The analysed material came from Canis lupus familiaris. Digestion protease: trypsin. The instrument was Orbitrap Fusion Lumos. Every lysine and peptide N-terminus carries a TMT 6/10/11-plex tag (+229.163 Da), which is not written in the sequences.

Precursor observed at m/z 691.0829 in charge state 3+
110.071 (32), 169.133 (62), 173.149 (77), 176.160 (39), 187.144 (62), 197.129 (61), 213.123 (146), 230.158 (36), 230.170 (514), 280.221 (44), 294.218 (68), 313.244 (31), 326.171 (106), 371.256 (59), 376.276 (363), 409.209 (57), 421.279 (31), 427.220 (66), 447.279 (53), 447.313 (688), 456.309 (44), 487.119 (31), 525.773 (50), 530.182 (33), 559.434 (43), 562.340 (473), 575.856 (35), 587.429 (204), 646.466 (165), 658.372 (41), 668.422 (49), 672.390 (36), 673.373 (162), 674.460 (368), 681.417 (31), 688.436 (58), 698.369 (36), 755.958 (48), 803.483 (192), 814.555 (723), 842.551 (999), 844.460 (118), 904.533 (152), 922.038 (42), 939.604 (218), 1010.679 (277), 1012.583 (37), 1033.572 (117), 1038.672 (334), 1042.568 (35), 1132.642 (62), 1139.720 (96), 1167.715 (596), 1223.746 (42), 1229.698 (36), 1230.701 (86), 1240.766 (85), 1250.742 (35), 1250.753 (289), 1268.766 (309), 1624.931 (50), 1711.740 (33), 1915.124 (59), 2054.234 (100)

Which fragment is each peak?
376.276 y1 +K | 447.313 y2 +A | 562.340 y3 +D | 803.483 y5 +LQ | 904.533 y6 +T | 1033.572 y7 +E | 1132.642 y8 +V | 1229.698 y9 +P | 587.429 b1 +K | 294.218 b1(2+) | 674.460 b2 +S | 842.551 b4 +PA | 939.604 b5 +P | 1038.672 b6 +V | 1167.715 b7 +E | 1268.766 b8 +T | 1624.931 b11 +LQD | 672.390 y4-H2O | 673.373 y4-NH3 | 1250.753 b8-H2O | 559.434 a1 | 646.466 a2 | 814.555 a4 | 1010.679 a6 | 1139.720 a7 | 1240.766 a8 | 169.133 internal PV-CO | 197.129 internal PV | 326.171 internal PVE | 427.220 internal PVET | 230.170 tag ion

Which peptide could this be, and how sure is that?
KSPAPVETLQDAK (prob. 99%)

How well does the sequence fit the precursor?
Computed m/z 691.0837, giving -1.2 ppm error.

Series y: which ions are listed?
y1, y2, y3, y5, y6, y7, y8 and y9.